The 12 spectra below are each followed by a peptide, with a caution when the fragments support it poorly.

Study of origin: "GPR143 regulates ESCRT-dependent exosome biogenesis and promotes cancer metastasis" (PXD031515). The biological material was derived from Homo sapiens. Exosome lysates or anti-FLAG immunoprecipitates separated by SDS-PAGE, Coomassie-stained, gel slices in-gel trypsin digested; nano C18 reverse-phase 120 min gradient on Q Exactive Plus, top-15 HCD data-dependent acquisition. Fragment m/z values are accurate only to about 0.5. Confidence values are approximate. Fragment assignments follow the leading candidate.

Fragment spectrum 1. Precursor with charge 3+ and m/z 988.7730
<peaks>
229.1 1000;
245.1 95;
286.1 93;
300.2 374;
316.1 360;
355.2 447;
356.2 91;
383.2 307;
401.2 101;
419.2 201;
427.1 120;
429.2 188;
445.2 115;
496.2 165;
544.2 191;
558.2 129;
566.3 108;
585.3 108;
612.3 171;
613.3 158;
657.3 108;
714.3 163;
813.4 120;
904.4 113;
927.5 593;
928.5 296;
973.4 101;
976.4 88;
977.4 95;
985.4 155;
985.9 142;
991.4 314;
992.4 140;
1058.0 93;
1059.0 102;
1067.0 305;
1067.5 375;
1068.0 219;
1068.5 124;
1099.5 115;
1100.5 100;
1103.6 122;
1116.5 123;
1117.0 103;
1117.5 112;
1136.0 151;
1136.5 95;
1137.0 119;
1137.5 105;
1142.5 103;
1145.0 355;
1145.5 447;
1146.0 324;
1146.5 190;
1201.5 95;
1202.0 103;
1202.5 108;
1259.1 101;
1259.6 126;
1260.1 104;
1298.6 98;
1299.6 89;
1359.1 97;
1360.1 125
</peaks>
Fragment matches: no assignments
Likeliest peptide: unidentified

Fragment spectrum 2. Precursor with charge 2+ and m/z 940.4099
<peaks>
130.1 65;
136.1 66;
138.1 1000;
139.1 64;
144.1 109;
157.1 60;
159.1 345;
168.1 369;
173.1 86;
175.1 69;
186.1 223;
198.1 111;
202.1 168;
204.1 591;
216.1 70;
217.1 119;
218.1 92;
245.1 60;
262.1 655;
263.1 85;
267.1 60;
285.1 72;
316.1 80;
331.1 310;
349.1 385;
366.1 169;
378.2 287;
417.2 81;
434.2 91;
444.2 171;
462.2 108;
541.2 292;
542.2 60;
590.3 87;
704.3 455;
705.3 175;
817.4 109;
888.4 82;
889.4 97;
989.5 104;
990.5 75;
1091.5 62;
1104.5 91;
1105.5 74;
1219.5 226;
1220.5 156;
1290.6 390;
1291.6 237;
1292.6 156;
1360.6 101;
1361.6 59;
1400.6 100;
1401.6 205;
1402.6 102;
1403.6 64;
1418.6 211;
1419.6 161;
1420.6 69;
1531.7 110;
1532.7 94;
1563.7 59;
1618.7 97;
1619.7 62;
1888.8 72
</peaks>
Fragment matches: no assignments
Likeliest peptide: not identified

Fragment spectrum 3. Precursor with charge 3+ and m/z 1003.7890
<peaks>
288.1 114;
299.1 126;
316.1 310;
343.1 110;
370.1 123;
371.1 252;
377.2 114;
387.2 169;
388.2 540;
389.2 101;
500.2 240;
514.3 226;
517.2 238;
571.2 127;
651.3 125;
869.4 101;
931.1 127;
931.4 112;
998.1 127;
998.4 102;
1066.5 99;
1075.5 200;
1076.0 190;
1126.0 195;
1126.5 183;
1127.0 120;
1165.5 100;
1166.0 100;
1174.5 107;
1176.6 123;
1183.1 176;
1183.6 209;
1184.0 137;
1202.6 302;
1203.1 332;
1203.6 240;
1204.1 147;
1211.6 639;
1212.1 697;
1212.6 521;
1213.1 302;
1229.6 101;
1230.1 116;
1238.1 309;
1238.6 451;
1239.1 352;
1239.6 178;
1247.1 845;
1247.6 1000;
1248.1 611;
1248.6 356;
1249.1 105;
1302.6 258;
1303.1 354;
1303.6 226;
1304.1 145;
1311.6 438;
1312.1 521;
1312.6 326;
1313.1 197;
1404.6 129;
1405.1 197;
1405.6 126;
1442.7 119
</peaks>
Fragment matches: no assignments
Likeliest peptide: none found

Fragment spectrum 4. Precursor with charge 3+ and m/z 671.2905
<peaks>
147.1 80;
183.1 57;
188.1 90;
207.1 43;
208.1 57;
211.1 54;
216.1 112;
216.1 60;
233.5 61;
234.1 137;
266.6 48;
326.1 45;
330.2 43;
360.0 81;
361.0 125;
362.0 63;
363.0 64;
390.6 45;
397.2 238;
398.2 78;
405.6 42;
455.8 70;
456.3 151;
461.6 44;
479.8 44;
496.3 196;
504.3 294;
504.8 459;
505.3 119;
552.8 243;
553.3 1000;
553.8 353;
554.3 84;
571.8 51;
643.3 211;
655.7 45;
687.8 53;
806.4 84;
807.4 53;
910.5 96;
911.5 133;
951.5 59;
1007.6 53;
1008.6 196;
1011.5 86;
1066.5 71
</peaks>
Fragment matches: 147.1 = y1, 234.1 = y2, 911.5 = y7, 456.3 = y7^2, 1008.6 = y8, 504.8 = y8^2, 553.3 = b4, 687.8 = b10^2, 216.1 = y2-H2O, 326.1 = b3-H3PO4
Likeliest peptide: (+42.01)-SLT(+79.97)ES(+79.97)RQPWSFKESK
How sure: 35%
Next best: (+42.01)-S(+79.97)LTES(+79.97)RQPWSFKESK (confidence 35%); (+42.01)-S(+79.97)LT(+79.97)ESRQPWSFKESK (confidence 25%)

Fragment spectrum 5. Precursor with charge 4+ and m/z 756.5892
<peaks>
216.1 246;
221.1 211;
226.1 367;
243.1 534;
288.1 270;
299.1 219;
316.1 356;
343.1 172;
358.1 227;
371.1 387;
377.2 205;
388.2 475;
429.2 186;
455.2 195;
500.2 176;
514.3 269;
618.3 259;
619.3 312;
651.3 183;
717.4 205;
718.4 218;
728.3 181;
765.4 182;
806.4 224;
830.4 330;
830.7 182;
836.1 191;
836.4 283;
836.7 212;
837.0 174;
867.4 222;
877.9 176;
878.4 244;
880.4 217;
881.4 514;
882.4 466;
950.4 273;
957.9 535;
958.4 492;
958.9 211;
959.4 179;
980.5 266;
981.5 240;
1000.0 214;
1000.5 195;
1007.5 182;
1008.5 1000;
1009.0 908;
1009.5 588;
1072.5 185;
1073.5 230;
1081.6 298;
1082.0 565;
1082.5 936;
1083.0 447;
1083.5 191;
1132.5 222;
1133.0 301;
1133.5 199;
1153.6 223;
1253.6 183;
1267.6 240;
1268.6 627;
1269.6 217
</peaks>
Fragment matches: 371.1 = y3, 830.4 = y7, 878.4 = y15^2, 619.3 = y16^3, 1082.5 = y19^2, 358.1 = b3, 1268.6 = b11, 718.4 = b12^2, 881.4 = b15^2, 958.4 = b17^2, 1133.0 = b20^2, 514.3 = y4-NH3, 1000.0 = b18-H3PO4^2, 1269.6 = b11 isotope
Likeliest peptide: GGY(+79.97)DQKMPVIVS(+79.97)RVAPGT(+79.97)PADLC(+57.02)VPR
How sure: 99%

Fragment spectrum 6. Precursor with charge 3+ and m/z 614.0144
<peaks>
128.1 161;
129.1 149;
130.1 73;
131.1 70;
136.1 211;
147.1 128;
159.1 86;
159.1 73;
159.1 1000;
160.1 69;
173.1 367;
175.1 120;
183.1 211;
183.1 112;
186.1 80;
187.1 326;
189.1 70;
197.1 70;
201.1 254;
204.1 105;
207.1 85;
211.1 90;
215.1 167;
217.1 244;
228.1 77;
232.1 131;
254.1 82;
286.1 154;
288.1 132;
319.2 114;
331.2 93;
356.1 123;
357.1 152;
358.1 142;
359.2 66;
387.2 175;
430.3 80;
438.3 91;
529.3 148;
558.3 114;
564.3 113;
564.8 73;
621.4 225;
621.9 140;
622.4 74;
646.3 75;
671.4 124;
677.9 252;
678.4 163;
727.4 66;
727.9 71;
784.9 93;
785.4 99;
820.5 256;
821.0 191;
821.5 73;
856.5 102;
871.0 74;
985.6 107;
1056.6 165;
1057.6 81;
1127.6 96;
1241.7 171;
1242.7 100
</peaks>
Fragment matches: no assignments
Likeliest peptide: not identified

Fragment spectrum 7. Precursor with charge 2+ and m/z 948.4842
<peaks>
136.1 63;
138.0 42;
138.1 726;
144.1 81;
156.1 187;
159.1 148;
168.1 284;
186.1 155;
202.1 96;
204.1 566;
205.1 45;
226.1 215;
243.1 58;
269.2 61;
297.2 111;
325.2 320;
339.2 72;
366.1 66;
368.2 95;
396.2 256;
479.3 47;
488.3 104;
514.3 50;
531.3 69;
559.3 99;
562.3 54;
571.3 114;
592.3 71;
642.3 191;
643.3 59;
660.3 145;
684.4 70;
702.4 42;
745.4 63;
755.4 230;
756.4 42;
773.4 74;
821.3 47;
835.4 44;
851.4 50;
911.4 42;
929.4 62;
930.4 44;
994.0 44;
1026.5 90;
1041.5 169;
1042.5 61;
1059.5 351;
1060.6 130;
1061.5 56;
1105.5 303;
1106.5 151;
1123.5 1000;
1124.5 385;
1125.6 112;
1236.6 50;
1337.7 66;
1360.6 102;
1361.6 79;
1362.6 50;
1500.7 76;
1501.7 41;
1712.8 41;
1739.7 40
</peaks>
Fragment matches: no assignments
Likeliest peptide: no confident match

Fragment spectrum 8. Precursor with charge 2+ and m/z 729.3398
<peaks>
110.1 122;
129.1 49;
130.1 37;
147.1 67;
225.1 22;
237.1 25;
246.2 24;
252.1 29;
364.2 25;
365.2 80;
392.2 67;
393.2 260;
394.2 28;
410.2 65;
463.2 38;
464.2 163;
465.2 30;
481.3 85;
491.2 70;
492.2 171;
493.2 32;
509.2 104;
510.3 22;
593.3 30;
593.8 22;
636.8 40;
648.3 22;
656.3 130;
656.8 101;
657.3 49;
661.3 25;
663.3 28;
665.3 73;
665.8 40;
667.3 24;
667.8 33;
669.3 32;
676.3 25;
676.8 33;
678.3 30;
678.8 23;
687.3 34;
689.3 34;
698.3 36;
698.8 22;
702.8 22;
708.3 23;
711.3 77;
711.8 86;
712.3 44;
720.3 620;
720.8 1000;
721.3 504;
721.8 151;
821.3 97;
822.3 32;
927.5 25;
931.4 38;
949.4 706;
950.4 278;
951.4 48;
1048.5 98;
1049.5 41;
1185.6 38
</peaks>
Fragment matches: 147.1 = y1, 656.3 = b10^2, 392.2 = y3-NH3, 491.2 = y4-NH3, 720.3 = parent-H2O^2
Likeliest peptide: (+42.01)-NSYFST(+79.97)KVVYK
How sure: 25%
Next best: (+42.01)-NSY(+79.97)FSTKVVYK (confidence 25%); (+42.01)-NSYFS(+79.97)TKVVYK (confidence 20%); (+42.01)-NS(+79.97)YFSTKVVYK (confidence 5%); something else (confidence 25%)

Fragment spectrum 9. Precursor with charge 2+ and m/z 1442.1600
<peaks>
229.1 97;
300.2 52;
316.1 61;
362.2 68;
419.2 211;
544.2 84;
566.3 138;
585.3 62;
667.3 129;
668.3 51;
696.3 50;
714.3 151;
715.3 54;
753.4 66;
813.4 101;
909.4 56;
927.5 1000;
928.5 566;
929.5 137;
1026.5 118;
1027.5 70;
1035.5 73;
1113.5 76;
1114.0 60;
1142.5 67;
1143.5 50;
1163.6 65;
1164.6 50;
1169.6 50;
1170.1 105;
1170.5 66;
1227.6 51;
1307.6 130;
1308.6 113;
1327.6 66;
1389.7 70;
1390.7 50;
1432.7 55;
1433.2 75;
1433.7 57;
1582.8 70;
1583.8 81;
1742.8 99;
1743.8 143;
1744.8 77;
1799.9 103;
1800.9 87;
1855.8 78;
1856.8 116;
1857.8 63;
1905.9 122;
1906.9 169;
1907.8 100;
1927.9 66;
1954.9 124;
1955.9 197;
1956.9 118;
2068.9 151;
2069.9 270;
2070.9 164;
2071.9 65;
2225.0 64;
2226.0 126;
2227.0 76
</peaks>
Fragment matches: no assignments
Likeliest peptide: no confident match

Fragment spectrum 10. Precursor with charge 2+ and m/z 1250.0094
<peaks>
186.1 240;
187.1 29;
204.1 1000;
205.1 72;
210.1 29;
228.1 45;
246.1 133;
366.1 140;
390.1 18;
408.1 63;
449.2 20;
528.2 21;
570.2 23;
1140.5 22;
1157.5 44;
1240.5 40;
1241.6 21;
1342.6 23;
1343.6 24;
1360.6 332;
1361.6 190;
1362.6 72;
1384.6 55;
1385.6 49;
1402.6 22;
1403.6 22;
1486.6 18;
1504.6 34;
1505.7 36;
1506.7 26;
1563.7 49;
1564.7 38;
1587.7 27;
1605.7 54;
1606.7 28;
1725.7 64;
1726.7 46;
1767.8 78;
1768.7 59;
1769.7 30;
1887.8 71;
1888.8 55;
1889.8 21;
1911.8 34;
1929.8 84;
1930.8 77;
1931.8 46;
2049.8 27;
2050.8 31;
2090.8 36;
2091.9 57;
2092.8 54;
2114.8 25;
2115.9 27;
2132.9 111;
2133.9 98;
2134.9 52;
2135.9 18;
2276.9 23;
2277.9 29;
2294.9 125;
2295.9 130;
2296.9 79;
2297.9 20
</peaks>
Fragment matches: no assignments
Likeliest peptide: not identified

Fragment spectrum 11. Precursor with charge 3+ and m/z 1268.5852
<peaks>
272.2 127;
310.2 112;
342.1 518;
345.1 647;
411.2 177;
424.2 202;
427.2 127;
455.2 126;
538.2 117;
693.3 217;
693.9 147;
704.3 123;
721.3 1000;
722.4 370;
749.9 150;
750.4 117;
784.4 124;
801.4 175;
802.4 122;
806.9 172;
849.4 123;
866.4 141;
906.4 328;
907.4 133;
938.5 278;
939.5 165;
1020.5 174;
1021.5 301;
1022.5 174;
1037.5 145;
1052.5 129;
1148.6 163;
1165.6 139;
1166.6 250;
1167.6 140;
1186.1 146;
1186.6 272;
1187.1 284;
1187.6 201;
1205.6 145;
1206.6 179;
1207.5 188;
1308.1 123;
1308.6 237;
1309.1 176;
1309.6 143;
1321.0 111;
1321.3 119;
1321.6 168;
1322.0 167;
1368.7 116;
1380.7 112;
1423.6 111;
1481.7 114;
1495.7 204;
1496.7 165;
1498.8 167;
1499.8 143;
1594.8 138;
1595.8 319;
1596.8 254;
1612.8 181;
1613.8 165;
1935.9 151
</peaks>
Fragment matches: no assignments
Likeliest peptide: unassigned

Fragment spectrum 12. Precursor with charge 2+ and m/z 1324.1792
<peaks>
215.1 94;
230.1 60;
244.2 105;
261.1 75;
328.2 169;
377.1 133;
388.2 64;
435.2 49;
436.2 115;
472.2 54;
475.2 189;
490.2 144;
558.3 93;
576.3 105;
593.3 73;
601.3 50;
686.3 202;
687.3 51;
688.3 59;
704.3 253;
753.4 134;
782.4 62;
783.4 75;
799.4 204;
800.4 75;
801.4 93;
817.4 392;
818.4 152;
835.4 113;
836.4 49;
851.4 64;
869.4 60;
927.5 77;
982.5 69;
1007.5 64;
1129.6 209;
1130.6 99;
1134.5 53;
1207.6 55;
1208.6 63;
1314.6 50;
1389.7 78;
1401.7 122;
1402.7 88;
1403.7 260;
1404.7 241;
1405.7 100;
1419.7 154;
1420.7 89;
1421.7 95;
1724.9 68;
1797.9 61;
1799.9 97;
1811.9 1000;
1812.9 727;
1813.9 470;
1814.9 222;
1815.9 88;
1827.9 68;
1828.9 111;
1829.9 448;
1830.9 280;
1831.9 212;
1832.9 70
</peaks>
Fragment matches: no assignments
Likeliest peptide: not identified